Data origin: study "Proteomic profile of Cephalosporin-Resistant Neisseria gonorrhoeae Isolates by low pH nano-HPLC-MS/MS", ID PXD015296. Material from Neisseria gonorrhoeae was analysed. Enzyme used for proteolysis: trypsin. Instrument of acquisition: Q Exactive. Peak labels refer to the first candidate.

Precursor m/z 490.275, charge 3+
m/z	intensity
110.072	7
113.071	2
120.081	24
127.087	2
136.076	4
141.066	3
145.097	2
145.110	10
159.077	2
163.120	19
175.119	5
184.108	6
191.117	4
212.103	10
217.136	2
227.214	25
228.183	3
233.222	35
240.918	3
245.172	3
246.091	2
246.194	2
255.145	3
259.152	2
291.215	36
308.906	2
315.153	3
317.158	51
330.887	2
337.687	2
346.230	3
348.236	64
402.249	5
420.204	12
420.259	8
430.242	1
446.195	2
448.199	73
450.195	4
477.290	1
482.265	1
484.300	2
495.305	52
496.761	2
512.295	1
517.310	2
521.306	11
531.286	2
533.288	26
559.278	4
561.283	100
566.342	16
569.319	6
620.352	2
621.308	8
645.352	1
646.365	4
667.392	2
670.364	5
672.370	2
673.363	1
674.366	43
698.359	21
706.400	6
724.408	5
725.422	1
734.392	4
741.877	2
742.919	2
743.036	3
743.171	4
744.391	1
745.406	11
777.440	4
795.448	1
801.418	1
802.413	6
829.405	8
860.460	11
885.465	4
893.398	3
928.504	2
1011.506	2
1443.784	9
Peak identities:
y1 291.215
y2 348.236
y3 495.305
y4 566.342
y5 667.392
y6 724.408
y7 795.448
b2 317.158
b3 448.199
b4 561.283
b5 674.366
b6 745.406
y6-H2O 706.400
y7-H2O 777.440
b8-H2O 885.465
a3 420.204
a4 533.288
int. GT-H2O 141.066
int. GT 159.077
imm F 120.081
cleaved tag 145.110
Candidate peptides:
#1 [iTRAQ4plex]-GDMLLAGTAFGK[iTRAQ4plex] 0.99
Mods: an iTRAQ 4-plex tag on the N-terminus and an iTRAQ 4-plex tag on K12
Molecular formula: C60[13C]6H109N15[15N]2O18S
Backbone bonds with an ion: 10 of 11
Protein: Translation initiation factor IF-2 (infB, Q5F797)
Organism: Neisseria gonorrhoeae
Precursor neutral mass: 1467.803 Da